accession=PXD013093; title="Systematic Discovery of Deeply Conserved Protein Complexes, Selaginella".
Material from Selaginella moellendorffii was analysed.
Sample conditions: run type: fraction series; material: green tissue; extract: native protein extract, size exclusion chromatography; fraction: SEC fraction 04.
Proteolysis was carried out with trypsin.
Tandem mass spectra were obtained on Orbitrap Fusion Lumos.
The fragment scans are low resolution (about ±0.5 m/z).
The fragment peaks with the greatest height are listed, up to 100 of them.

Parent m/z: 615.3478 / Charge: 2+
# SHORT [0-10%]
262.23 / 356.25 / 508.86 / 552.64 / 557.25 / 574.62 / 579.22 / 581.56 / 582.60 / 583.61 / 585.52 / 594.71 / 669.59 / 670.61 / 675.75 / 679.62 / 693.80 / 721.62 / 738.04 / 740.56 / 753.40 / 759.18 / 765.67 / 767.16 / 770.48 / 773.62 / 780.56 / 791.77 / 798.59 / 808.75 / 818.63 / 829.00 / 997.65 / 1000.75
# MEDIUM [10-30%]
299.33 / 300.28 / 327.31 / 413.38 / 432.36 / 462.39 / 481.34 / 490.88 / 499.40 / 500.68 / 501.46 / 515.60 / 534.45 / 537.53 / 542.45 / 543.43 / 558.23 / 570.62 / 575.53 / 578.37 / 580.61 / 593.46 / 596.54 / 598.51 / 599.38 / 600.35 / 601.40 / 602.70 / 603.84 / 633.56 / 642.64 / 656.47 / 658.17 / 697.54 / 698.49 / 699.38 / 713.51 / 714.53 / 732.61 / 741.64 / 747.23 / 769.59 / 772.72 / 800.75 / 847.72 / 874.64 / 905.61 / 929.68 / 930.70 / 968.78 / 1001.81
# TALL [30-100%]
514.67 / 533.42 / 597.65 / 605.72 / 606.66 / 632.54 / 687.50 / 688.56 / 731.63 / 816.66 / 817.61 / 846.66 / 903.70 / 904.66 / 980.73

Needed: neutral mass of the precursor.
With 1.00728 as the proton mass, (m/z − 1.00728) × 2 = 1228.681 Da.

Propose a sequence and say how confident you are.
VGGLGDVVTGLSR, probability 99%

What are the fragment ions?
903.70 (y9+), 606.66 (p-H2O++), 632.54 (y6+), 533.42 (y5+), 904.66 (y9+ isotope), 731.63 (y7+), 846.66 (y8+), 432.36 (y4+), 697.54 (b8+), 633.56 (y6+ isotope), 732.61 (y7+ isotope), 499.40 (b6+), 299.33 (a4+), 968.78 (b11+), 847.72 (y8+ isotope), 534.45 (y5+ isotope), 327.31 (b4+), 698.49 (b8+ isotope), 262.23 (y2+), 780.56 (b9-H2O+), 798.59 (b9+), 679.62 (b8-H2O+), 508.86 (y10++), 669.59 (a8+)

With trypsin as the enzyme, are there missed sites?
It has none.

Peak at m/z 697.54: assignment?
The m/z 697.54 peak is b8+, meaning the first 8 residues (VGGLGDVV), charge 1+.

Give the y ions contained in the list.
y2, y4, y5, y6, y7, y8, y9 and y10.

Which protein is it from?
Starch synthase, chloroplastic/amyloplastic (SS6, D8R1R6), residues 184 to 196.